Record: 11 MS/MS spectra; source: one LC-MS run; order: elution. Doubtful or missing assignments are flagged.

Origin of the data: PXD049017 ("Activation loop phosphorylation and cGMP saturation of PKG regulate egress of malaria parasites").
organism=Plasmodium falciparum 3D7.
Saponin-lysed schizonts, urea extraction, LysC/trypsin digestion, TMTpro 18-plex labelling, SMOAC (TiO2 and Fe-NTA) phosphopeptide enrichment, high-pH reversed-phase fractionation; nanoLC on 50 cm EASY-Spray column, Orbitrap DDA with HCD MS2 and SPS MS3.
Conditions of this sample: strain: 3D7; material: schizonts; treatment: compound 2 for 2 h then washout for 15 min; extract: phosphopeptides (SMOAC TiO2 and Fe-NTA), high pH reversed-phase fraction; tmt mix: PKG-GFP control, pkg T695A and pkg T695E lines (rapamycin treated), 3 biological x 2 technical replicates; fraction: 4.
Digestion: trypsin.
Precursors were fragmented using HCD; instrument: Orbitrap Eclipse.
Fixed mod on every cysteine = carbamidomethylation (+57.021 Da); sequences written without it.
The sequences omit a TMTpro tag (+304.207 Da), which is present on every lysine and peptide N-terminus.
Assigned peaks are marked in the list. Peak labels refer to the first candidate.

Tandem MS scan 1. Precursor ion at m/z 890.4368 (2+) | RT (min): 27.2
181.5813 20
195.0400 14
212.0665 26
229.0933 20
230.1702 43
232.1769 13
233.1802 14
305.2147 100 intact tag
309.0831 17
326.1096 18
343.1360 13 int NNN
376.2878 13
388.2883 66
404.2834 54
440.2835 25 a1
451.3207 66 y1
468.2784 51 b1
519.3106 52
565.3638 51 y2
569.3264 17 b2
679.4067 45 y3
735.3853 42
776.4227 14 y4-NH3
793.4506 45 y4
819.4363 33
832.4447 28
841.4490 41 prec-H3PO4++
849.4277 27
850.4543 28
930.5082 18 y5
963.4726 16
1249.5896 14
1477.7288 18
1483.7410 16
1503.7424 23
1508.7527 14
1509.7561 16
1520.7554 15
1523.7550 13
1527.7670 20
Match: YTS(ph)NHNNNK 0.98
Share of listed intensity explained: 41%
Protein's organism: Plasmodium falciparum

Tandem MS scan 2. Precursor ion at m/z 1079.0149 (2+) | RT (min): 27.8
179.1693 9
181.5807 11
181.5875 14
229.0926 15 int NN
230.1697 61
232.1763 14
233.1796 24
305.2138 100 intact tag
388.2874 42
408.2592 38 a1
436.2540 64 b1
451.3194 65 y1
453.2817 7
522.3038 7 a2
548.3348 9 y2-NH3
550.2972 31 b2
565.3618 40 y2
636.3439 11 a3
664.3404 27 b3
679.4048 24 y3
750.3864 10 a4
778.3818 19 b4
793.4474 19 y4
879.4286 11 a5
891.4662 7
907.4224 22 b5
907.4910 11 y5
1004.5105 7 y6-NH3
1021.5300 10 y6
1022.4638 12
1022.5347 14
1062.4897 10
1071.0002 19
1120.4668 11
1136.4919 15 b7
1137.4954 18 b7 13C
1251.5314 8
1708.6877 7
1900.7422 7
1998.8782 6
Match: MNNNENDNNNNNK 0.99
Share of listed intensity explained: 67%
Protein's organism: Plasmodium falciparum

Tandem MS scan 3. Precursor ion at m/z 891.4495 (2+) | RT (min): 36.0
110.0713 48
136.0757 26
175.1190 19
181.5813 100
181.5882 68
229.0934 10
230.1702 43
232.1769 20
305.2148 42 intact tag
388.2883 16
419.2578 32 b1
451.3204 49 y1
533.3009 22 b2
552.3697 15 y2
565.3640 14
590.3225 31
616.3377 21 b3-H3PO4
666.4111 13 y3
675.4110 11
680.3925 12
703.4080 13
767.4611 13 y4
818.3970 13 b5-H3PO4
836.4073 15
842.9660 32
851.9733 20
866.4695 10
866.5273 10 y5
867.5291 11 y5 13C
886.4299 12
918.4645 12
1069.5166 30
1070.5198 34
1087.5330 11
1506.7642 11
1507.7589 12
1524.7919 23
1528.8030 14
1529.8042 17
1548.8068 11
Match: NNT(ph)SDVTNTK 0.65; NNTS(ph)DVTNTK 0.35
Same sequence; the site is what is uncertain.
Protein's organism: Plasmodium falciparum

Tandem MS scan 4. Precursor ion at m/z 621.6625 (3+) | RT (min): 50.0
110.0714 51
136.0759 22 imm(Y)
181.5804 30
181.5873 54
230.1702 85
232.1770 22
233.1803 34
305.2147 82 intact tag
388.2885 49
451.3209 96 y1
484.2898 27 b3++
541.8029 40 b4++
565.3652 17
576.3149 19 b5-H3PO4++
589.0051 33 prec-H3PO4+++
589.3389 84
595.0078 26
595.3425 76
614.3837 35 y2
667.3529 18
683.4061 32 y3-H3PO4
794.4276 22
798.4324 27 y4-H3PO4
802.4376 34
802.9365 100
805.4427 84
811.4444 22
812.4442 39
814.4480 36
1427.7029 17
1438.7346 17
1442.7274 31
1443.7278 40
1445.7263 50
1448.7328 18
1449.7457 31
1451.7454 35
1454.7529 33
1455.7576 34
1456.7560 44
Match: KDDDS(ph)YK 0.99
Share of listed intensity explained: 25%
Protein's organism: Plasmodium falciparum

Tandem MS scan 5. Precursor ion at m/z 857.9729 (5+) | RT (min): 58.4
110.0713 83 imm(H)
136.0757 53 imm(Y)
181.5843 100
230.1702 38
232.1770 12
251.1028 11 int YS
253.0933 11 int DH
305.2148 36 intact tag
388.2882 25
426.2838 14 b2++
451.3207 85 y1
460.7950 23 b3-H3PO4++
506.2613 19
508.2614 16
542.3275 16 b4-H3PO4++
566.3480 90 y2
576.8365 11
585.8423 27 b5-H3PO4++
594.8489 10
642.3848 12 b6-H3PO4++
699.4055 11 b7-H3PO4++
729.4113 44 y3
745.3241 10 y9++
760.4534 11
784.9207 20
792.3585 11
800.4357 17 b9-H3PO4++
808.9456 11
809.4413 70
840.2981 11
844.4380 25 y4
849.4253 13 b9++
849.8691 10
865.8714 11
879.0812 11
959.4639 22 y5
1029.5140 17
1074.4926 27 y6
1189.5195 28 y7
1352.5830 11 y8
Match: KNS(ph)YSLNSDNNNDHM(ox)QDDHYDDDDYDK 0.98
Share of listed intensity explained: 62%
Protein's organism: Plasmodium falciparum

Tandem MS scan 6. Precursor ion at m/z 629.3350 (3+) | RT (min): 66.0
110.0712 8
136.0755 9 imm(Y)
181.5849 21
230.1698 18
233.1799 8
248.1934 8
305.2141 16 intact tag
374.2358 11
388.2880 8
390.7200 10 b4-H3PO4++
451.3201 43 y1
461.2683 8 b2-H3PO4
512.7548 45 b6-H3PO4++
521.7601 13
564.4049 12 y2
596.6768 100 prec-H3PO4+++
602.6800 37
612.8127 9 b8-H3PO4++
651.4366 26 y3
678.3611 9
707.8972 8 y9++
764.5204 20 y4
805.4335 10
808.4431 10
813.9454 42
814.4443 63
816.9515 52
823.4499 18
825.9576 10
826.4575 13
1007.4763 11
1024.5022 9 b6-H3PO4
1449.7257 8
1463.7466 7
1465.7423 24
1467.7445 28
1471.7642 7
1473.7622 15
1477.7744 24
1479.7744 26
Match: S(ph)SYREDISIK 0.95
Share of listed intensity explained: 38%
Protein's organism: Plasmodium falciparum

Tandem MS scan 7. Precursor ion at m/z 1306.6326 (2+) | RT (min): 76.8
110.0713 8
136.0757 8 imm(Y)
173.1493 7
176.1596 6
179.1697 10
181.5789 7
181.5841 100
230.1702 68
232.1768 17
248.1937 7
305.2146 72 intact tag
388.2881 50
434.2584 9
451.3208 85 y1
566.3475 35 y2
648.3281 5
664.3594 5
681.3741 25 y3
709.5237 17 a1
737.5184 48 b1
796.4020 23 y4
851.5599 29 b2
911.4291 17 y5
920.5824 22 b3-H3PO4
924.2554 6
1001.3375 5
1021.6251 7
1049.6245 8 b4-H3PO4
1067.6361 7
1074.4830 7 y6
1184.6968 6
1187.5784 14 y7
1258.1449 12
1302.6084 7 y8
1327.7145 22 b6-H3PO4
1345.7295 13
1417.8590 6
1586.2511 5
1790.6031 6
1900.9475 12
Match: KNS(ph)EYDLYDDDDK 0.99
Share of listed intensity explained: 53%
Protein's organism: Plasmodium falciparum

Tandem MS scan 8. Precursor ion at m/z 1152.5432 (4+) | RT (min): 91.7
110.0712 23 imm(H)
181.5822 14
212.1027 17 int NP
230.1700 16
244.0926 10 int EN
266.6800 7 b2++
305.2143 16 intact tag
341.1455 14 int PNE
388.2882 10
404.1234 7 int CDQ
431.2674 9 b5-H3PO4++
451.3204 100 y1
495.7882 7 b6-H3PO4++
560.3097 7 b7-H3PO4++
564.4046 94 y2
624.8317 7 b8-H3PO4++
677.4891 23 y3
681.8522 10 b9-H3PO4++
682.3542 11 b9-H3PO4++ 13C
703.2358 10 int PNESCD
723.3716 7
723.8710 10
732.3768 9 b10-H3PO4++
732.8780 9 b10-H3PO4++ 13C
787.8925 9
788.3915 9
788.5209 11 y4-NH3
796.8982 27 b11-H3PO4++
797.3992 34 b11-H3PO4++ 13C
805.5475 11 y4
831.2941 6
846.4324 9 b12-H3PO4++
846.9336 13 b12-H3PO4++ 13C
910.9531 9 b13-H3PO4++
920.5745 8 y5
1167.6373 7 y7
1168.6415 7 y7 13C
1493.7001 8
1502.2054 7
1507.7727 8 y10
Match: ARIFS(ph)EEENTEVESAENNHTNSLNPNESCDQIIK 0.99
Share of listed intensity explained: 85%
Protein's organism: Plasmodium falciparum

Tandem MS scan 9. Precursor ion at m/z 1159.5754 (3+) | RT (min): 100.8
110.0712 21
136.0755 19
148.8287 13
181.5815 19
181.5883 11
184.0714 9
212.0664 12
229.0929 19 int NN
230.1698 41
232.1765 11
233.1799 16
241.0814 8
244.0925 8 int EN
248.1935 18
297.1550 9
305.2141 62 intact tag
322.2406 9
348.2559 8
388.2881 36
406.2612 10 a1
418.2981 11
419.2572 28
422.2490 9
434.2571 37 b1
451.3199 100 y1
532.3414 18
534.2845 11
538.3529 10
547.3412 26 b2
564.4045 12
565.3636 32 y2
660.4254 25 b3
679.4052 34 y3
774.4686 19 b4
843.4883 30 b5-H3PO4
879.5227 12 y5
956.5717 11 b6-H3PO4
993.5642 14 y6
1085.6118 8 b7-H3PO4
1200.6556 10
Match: EIINS(ph)IENVSETNNNNSNINSINNK 0.95
Share of listed intensity explained: 55%
Protein's organism: Plasmodium falciparum

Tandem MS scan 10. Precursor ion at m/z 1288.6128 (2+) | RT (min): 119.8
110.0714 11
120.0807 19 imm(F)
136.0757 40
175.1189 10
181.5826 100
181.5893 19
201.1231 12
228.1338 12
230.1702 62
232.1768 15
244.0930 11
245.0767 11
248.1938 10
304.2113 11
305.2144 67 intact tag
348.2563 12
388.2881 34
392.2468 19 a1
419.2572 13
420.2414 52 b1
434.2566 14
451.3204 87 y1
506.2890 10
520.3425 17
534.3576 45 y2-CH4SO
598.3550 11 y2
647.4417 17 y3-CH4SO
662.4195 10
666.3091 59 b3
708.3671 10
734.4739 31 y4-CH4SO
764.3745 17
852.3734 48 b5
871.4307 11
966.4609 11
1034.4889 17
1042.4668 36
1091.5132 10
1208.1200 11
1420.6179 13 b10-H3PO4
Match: DMDGEIS(ph)QEEFLSIM(ox)K 0.75; DMDGEISQEEFLS(ph)IM(ox)K 0.15
Same sequence; the site is what is uncertain.

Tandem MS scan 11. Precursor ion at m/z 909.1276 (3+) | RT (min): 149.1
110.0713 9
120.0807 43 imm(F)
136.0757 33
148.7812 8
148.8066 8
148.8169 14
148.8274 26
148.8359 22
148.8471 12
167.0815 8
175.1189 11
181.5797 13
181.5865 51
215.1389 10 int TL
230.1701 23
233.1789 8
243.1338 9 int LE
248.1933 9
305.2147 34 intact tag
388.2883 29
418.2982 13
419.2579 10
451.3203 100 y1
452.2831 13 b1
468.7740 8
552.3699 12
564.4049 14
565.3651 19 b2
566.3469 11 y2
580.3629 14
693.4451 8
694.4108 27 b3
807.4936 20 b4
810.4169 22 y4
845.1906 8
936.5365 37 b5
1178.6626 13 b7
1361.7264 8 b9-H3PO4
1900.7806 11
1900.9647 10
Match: FLEIEIENS(ph)IETLDEDK 0.65; FLEIEIENSIET(ph)LDEDK 0.35
Same sequence; the site is what is uncertain.
Protein's organism: Plasmodium falciparum